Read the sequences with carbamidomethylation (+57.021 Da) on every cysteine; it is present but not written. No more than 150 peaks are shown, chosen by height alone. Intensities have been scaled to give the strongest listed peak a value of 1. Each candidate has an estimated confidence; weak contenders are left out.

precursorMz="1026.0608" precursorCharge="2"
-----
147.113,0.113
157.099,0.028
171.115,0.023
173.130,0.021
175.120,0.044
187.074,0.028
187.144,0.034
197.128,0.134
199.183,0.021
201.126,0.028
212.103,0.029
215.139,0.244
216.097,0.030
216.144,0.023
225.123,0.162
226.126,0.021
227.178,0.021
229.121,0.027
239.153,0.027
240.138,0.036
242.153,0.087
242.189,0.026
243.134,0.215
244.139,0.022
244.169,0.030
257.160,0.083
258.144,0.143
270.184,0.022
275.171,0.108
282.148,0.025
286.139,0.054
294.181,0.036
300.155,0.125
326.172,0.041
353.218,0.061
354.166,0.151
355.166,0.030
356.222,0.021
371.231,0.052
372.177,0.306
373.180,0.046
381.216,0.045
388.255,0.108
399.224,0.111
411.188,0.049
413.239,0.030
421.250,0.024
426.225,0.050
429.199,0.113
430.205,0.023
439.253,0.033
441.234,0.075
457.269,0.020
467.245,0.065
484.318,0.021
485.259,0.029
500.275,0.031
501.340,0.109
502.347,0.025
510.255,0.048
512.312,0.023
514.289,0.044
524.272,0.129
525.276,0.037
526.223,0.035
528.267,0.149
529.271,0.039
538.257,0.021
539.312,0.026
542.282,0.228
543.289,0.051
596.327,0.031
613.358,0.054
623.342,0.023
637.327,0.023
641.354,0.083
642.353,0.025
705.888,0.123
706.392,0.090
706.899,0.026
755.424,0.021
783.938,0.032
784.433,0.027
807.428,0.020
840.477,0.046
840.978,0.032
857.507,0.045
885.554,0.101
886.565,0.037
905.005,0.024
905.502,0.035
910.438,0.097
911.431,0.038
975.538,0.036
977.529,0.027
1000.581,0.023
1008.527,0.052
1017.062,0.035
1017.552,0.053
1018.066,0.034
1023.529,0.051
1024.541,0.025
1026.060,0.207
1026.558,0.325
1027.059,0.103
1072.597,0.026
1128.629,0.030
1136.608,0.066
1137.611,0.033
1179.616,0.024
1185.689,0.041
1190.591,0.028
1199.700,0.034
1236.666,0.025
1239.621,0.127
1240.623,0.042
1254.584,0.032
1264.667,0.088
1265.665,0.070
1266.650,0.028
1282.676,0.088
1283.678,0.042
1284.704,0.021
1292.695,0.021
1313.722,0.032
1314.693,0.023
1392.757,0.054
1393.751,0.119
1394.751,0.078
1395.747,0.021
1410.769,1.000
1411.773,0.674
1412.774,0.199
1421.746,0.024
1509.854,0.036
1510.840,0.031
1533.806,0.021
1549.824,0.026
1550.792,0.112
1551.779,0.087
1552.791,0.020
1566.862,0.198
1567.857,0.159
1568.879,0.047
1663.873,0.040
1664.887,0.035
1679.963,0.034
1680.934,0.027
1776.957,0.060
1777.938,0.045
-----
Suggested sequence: EIEIGVPNAQDRLDILQK (confidence 99%)
PTMs: none
Share of listed intensity explained: 71%
From protein: ATPase family gene 2 protein homolog A (AFG2A, Q8NB90)
Location: 518-535
Residues the ladder does not order: E1-I2, R12-D14
Fragment assignments: 147.11 is y(1); 275.17 is y(2); 388.26 is y(3); 501.34 is y(4); 885.55 is y(7); 1000.58 is y(8); 1128.63 is y(9); 1199.70 is y(10); 1313.72 is y(11); 1410.77 is y(12); 705.89 is y(12)²⁺; 1509.85 is y(13); 755.42 is y(13)²⁺; 1566.86 is y(14); 783.94 is y(14)²⁺; 1679.96 is y(15); 840.48 is y(15)²⁺; 905.01 is y(16)²⁺; 243.13 is b(2); 372.18 is b(3); 485.26 is b(4); 542.28 is b(5); 641.35 is b(6); 1550.79 is b(14); 1663.87 is b(15); 1776.96 is b(16); 257.16 is y(2)-H2O; 258.14 is y(2)-NH3; 371.23 is y(3)-NH3; 484.32 is y(4)-NH3; 1392.76 is y(12)-H2O; 1393.75 is y(12)-NH3; 1549.82 is y(14)-NH3; 225.12 is b(2)-H2O; 354.17 is b(3)-H2O; 467.25 is b(4)-H2O; 524.27 is b(5)-H2O; 623.34 is b(6)-H2O; 215.14 is a(2); 457.27 is a(4); 514.29 is a(5); 613.36 is a(6); 1017.06 is precursor-H2O²⁺; 1017.55 is precursor-NH3²⁺; 1026.06 is precursor²⁺; 157.10 is internal-GV; 171.12 is internal-IG; 197.13 is internal-VP; 212.10 is internal-PN; 282.15 is internal-EIG-H2O; 300.16 is internal-EIG; 399.22 is internal-EIGV; 413.24 is internal-IEIG; 526.22 is internal-PNAQD; 216.14 is a(2) isotope; 226.13 is b(2)-H2O isotope; 244.14 is b(2) isotope; 355.17 is b(3)-H2O isotope; 373.18 is b(3) isotope; 502.35 is y(4) isotope; 525.28 is b(5)-H2O isotope; 543.29 is b(5) isotope; 642.35 is b(6) isotope; 706.39 is y(12)²⁺ isotope; 706.90 is y(12)²⁺ 2nd isotope; 784.43 is y(14)²⁺ isotope; 840.98 is y(15)²⁺ isotope; 886.57 is y(7) isotope; 905.50 is y(16)²⁺ isotope; 1026.56 is precursor²⁺ isotope; 1027.06 is precursor²⁺ 2nd isotope; 1394.75 is y(12)-NH3 isotope; 1395.75 is y(12)-NH3 2nd isotope; 1411.77 is y(12) isotope; 1412.77 is y(12) 2nd isotope; 1567.86 is y(14) isotope; 1664.89 is b(15) isotope

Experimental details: The sample derives from Homo sapiens. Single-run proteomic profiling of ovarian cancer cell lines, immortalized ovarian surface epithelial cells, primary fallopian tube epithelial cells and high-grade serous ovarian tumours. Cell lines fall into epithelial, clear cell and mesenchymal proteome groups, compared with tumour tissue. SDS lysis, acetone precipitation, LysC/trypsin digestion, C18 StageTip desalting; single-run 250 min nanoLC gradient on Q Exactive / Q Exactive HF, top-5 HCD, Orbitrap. The sample: material: cell line; strain: OVCAR5. The protease used was trypsin. Fragmentation mode: HCD.